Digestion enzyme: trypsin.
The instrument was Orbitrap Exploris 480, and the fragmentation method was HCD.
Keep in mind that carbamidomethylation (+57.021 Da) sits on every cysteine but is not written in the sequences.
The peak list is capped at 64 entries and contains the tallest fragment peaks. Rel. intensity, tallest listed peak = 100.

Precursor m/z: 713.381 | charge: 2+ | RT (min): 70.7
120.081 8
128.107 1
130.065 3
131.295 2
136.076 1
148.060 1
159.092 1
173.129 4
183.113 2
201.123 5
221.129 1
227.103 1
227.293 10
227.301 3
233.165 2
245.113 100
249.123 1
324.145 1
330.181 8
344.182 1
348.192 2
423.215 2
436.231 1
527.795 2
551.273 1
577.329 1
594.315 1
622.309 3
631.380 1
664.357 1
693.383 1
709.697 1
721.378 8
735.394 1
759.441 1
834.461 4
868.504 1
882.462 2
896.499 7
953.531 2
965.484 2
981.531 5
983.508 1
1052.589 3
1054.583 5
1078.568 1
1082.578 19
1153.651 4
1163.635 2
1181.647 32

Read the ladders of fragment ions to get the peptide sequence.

Converting the precursor at m/z 713.381 (2+) to neutral mass gives 1424.747 Da.

From the C-terminus, the y series, with water plus one proton (19.018) as its origin:
y1 148.060: +129.042 = E
y2 245.113: +97.053 = P
y3 344.182: +99.069 = V
y? 965.484: +621.302 = a gap, left open
y? 1078.568: +113.084 = L/I
Delta mass, final y ion to intact peptide (MH+): 347.19 = a gap, left open

With a proton (1.007) as the starting point, the b ladder from the N-terminus reads:
b2 201.123: +200.116 = a mass that would fit L/I + S, or T + V
b3 348.192: +147.069 = F
b? 631.380: +283.188 = a gap, left open
b? 759.441: +128.061 = Q
b? 896.499: +137.058 = H
b? 1082.578: +186.079 = W
b? 1181.647: +99.069 = V
Subtract the last b ion from the whole peptide (MH+, less water): 226.10 = a mass that would fit E + P

Across the two ladders, b 631.380 to the complement of y 965.484: 170.10 = a mass that would fit A + V, or G + L/I

That gives <gap 200.116>FL<gap 170.10>QHWVPE; these steps do not settle the rest. I and L are not distinguished.

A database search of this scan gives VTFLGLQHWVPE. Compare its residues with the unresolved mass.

Gap 200.116 -> VT (200.116)
Gap 170.10 -> GL (170.106)
The peptide's calculated mass is 1424.745 Da.

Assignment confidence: high, 99%
Peak annotations:
mz,ion
120.081,imm. F
148.060,y1
159.092,imm. W
173.129,a2
183.113,b2-H2O
201.123,b2
221.129,internal TF-CO
227.103,y2-H2O
245.113,y2
249.123,internal TF
324.145,internal HW
330.181,b3-H2O
344.182,y3
348.192,b3
423.215,internal HWV
436.231,internal GLQH
551.273,internal QHWV
631.380,b6
759.441,b7
868.504,a8
896.499,b8
965.484,y8
1054.583,a9
1078.568,y9
1082.578,b9
1153.651,a10
1163.635,b10-H2O
1181.647,b10